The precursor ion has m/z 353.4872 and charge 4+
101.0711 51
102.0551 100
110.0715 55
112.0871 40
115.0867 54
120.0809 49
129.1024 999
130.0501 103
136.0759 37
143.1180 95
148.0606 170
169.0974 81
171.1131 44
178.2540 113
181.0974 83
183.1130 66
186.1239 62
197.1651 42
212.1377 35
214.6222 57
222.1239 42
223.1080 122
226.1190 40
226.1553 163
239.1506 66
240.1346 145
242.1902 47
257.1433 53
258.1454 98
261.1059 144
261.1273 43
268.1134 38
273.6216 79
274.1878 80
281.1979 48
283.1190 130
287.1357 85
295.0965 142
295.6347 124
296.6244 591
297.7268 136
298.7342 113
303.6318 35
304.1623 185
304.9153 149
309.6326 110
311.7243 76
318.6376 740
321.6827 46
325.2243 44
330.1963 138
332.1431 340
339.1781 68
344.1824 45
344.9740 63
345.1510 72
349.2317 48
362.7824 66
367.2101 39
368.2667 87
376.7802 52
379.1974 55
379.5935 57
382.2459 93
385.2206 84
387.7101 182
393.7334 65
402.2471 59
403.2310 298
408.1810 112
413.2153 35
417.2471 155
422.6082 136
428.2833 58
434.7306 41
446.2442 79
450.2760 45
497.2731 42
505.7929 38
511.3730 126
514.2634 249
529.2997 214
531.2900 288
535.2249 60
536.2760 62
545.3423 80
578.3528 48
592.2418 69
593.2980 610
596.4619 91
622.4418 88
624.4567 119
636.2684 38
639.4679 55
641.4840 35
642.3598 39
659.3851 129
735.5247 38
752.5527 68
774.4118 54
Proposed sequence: KKRLLIKQVRE
Chance of being right: 0.99
Also possible: none
PTMs: none
Precursor mass error: +0.2 ppm
Matched intensity: 33%
Backbone bonds with an ion: 8 of 10
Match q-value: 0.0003
Source protein: Myosin-10 (MYH10, P35580)
Neutral mass: 1409.920 Da
Fragment matches: 101.0711 [immonium Q]; 102.0551 [immonium E]; 112.0871 [immonium R-17]; 129.1024 [b2^2]; 130.0501 [y1-18]; 148.0606 [y1]; 257.1433 [y4-18^2]; 287.1357 [y2-17]; 304.1623 [y2]; 311.7243 [b5-17^2]; 321.6827 [y5-17^2]; 330.1963 [y5^2]; 349.2317 [parent-17^4]; 368.2667 [b6-17^2]; 376.7802 [b6^2]; 385.2206 [y3-18]; 403.2310 [y3]; 428.2833 [y10^3]; 511.3730 [int KRLL]; 514.2634 [y4-17]; 531.2900 [y4]; 622.4418 [b5-17]; 639.4679 [b5]; 642.3598 [y5-17]; 659.3851 [y5]; 735.5247 [b6-17]; 752.5527 [b6]

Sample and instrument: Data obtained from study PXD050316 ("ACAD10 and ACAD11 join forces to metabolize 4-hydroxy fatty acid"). Sampled organism(s): Homo sapiens. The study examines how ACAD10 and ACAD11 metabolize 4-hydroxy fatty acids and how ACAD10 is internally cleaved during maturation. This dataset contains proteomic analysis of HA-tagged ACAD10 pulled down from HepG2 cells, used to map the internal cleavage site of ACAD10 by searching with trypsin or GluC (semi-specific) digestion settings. Cleaved with Glu-C. Setup: Orbitrap Fusion Lumos, HCD.